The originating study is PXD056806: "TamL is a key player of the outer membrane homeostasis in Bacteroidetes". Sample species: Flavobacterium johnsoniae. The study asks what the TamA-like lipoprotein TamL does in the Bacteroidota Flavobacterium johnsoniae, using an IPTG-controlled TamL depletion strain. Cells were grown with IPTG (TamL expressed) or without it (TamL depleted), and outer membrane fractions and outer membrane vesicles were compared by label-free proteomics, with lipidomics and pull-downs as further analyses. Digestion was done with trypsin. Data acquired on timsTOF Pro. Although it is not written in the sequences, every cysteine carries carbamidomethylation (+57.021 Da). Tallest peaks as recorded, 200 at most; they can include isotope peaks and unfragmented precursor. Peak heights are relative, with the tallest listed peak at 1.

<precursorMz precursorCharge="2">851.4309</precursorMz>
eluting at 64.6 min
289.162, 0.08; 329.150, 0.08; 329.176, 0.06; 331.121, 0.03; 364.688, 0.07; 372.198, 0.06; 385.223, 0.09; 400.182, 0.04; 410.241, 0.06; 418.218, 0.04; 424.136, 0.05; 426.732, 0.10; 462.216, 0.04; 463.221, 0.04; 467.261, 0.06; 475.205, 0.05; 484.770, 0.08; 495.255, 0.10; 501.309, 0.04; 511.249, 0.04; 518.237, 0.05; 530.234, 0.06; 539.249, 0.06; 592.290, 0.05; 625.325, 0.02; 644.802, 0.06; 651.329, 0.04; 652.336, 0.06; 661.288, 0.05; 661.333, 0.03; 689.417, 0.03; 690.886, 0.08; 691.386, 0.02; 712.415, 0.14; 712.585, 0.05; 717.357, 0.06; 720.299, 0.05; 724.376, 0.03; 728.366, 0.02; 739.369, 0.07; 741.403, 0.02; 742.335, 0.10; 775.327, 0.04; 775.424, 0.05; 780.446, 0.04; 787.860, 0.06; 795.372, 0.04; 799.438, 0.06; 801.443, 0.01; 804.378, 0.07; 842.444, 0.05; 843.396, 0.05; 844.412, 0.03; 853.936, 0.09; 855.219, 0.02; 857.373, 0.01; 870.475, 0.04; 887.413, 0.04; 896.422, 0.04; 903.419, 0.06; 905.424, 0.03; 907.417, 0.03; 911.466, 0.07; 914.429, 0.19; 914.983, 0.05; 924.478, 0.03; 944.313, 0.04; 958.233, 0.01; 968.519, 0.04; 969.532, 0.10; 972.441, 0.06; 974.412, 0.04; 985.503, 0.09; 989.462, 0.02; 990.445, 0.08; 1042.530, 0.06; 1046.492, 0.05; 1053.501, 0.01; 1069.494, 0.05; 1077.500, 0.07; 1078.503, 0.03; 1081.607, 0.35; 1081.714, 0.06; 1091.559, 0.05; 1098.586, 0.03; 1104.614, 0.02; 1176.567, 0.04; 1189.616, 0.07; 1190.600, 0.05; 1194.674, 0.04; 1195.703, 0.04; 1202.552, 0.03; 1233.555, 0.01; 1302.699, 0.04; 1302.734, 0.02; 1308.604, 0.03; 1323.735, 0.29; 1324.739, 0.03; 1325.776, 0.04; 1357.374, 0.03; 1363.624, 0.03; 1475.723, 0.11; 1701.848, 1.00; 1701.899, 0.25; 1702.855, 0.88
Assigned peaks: 289.16 -> y2 | 501.31 -> y4 | 712.42 -> y7 | 799.44 -> y8 | 870.48 -> y9 | 985.50 -> y10 | 1042.53 -> y11 | 1189.62 -> y12 | 1302.70 -> y13 | 329.15 -> b4 | 400.18 -> b5 | 717.36 -> b8 | 903.42 -> b10 | 990.45 -> b11 | 385.22 -> y3-NH3 | 426.73 -> y9-H2O^2 | 495.26 -> b6-H2O | 972.44 -> b11-H2O | 1069.49 -> b12-H2O | 1701.85 -> parent | 1702.86 -> parent isotope
Likeliest peptide: GPSSALFGN[+0.9840]ASPGGVLNR
Confidence: 0.99
Mods: deamidation on N9
Chemical formula: C73H116N22O25
Calculated monoisotopic mass: 1700.8482 Da
Error: -0.6 ppm
Intensity explained: 41%
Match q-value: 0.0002
Precursor neutral mass: 1700.847 Da